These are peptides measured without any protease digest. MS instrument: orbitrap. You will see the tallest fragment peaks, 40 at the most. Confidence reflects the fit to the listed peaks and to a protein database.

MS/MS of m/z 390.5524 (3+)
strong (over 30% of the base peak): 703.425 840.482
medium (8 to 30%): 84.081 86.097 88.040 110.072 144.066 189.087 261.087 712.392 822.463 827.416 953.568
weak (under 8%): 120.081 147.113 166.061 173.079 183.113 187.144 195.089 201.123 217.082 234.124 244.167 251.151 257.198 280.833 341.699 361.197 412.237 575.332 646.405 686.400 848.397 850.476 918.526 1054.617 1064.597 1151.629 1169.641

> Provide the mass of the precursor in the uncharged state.
Subtract 1.00728 from the m/z and multiply the result by 3: 1168.635 Da.

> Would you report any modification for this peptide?
No, nothing to report.

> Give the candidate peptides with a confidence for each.
* DTIHGFRVPK [secure, 99%]

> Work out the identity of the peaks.
| m/z | ion |
|---|---|
| 147.113 | y1 |
| 244.167 | y2 |
| 646.405 | y5 |
| 703.425 | y6 |
| 840.482 | y7 |
| 280.833 | y7+++ |
| 953.568 | y8 |
| 1054.617 | y9 |
| 217.082 | b2 |
| 827.416 | b7 |
| 686.400 | y6-NH3 |
| 412.237 | y7-NH3++ |
| 88.040 | a1 |
| 189.087 | a2 |
| 1169.641 | precursor |
| 195.089 | int(HG) |
| 251.151 | int(IH) |
| 361.197 | int(GFR) |
| 84.081 | K-NH3 immonium |
| 86.097 | L/I immonium |
| 110.072 | H immonium |
| 120.081 | F immonium |